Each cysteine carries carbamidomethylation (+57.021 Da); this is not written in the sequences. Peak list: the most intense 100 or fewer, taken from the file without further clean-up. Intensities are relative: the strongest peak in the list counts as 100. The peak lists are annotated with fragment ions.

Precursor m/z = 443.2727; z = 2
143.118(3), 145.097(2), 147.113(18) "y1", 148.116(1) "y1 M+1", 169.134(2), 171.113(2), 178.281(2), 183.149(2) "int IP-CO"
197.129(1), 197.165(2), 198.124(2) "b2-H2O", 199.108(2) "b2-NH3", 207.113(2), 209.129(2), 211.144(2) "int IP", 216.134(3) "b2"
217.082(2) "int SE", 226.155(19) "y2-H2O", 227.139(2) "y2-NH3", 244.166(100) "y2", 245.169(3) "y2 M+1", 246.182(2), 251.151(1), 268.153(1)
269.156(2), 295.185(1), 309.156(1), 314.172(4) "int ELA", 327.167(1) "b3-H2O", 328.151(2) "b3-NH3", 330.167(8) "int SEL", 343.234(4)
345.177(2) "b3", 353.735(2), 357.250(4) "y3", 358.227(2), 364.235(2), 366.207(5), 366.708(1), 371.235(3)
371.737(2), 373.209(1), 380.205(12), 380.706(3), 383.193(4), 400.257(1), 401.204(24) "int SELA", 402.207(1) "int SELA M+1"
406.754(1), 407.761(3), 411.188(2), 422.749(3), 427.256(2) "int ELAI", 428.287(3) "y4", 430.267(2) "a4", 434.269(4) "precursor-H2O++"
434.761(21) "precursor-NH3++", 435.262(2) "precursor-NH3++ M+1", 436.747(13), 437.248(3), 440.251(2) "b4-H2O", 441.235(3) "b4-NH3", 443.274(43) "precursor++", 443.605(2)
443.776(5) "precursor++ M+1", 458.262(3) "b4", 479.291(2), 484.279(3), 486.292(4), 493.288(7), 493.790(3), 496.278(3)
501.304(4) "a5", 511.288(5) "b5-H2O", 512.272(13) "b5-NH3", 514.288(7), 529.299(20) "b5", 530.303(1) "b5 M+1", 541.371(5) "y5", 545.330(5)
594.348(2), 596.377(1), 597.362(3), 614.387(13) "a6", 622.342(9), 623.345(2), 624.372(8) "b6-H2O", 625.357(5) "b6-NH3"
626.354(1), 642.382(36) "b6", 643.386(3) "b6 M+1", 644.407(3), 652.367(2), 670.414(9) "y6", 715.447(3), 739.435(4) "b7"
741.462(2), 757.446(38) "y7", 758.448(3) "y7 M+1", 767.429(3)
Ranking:
1. KSELAIPK, confident, 99%
Calculated monoisotopic mass: 884.5331 Da | Error: -2.6 ppm | Explained intensity: 74% | Bonds covered: 7 of 7 | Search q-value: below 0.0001

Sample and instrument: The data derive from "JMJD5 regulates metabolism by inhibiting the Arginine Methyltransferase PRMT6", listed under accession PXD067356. The study covers Homo sapiens and Mus musculus. Recorded for this sample: genotype: JMJD5 catalytically dead mutant. The sample was digested using trypsin. Instrument = Orbitrap Fusion Lumos; fragmentation = HCD.